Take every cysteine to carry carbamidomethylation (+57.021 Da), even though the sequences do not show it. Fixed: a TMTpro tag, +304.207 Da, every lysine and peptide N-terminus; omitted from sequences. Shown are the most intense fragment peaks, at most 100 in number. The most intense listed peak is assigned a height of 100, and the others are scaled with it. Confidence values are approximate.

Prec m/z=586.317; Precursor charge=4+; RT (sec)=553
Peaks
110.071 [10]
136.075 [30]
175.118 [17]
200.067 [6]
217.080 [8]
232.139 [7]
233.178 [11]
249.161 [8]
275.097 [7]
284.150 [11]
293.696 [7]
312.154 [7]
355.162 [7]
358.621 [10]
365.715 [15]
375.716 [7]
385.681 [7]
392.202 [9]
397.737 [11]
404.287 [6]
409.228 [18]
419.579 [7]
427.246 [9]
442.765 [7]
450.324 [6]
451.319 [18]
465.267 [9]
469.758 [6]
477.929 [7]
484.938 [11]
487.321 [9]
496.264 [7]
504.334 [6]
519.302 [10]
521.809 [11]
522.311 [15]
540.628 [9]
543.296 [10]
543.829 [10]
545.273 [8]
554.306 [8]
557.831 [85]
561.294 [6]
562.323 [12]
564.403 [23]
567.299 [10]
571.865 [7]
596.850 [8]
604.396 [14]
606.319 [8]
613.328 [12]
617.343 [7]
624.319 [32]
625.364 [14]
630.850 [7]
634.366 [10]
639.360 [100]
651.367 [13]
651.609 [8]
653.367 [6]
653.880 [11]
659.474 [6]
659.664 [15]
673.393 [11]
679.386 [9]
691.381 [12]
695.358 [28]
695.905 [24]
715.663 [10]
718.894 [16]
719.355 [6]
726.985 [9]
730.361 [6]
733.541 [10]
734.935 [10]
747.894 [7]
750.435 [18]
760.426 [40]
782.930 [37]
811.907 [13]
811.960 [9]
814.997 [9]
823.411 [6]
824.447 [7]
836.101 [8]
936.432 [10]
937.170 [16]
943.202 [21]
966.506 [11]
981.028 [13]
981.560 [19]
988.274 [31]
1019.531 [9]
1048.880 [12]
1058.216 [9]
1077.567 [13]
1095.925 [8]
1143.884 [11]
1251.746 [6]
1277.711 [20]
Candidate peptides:
1. GRPDSLLAYLEQAGASPHR, 99%
Mods: only the fixed ones
Molecular formula: C96[13C]7H165N29[15N]2O31
Cleavages seen: 12 of 18
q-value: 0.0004
Taxon: Homo sapiens
Peak assignments:
  110.071 immonium H
  136.075 immonium Y
  175.118 y1
  284.150 y5^2
  365.715 b4^2
  392.202 y3-NH3
  409.228 y3
  496.264 y4
  522.311 b7^2
  557.831 b8^2
  567.299 y5
  606.319 y6-H2O
  624.319 y6
  630.850 b9-NH3^2
  639.360 b9^2
  695.358 y7
  695.905 b10^2
  760.426 b11^2
  823.411 y8
  824.447 b12^2
  1277.711 b9

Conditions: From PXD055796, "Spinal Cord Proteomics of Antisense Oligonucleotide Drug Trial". This sample is of Homo sapiens origin. Post-mortem spinal cord tissue from C9orf72 ALS patients treated with the antisense oligonucleotide BIIB078, untreated C9orf72 ALS cases and controls was profiled by global proteomics to assess target engagement and proteome changes. Samples were TMT-multiplexed in two batches, each fractionated offline by high-pH reversed-phase chromatography. Sample details: run type: fraction series; material: spinal cord tissue; extract: high-pH reversed-phase peptide fraction; fraction: 05. The protease used was trypsin. Instrument and fragmentation method: Orbitrap Astral, HCD.